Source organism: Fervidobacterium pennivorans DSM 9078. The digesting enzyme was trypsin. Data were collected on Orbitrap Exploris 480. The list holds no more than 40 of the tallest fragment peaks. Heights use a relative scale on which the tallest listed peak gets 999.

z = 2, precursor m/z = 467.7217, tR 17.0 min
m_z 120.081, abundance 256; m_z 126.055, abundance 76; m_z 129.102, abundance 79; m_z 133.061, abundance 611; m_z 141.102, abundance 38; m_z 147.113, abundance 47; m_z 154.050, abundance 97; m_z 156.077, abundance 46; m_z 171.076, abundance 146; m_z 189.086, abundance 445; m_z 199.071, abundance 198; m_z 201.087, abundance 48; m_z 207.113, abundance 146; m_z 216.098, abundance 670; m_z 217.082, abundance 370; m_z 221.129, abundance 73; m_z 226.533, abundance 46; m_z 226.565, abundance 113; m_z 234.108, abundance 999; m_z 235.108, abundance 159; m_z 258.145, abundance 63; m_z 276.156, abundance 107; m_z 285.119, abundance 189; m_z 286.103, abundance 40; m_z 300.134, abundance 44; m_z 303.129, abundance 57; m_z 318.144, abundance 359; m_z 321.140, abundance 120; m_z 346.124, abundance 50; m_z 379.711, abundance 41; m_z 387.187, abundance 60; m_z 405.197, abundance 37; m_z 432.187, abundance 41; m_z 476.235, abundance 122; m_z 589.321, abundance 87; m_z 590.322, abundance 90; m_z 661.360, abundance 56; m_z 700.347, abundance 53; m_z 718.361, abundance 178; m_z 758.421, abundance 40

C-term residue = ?
Lysine, K.

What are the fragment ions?
129.102 y1-18 | 147.113 y1 | 189.086 a2 | 199.071 b2-18 | 217.082 b2 | 258.145 y2-18 | 276.156 y2 | 346.124 b3 | 387.187 y3-18 | 405.197 y3 | 476.235 y4 | 589.321 y5 | 700.347 y6-18 | 718.361 y6

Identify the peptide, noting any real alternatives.
SEELAEEK - confident

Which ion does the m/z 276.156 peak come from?
At m/z 276.156: y2, corresponding to the last 2 residues (EK), charge 1+.

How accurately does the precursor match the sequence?
Computed m/z 467.7218, giving -0.3 ppm error.